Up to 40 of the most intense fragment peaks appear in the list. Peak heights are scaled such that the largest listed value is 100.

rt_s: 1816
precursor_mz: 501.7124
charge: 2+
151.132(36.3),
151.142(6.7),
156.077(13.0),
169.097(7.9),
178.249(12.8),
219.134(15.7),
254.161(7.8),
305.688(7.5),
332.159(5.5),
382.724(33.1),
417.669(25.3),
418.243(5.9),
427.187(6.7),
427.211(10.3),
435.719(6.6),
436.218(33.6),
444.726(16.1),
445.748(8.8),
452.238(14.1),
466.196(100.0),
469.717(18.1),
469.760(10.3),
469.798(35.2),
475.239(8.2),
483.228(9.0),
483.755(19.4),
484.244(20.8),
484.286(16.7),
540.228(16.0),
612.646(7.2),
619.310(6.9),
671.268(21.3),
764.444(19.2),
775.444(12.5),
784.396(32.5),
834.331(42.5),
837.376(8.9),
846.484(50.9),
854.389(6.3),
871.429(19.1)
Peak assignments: 540.228 -> y4 | 671.268 -> y5 | 834.331 -> y6 | 417.669 -> y6(2+) | 466.196 -> y7(2+) | 169.097 -> b2 | 332.159 -> b3 | 837.376 -> b7 | 469.717 -> parent-64(2+)
Call: APYMRSMM(+15.99)
Posterior probability: 65%
Lower-ranked matches: APYMRSM(+15.99)M, probability 35%
Neutral mass: 1001.410 Da

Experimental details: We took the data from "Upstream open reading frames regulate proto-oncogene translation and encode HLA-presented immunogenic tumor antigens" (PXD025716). The sample analysed here came from Homo sapiens. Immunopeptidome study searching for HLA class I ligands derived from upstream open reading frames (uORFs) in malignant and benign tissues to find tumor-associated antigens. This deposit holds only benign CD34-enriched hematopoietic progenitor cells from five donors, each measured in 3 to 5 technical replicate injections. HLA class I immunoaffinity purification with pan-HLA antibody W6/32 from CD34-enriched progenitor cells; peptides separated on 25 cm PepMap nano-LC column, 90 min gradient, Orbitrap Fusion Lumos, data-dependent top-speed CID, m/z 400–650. Experimental condition: material: CD34-enriched hematopoietic progenitor cells from mobilized blood; clinical group: benign (no hematological malignancy); extract: HLA class I peptides (W6/32 immunoaffinity); method: nano-LC-MS/MS, Orbitrap Fusion Lumos, CID, positive. Proteolytic digestion was not part of the sample preparation. Fragmented by CID.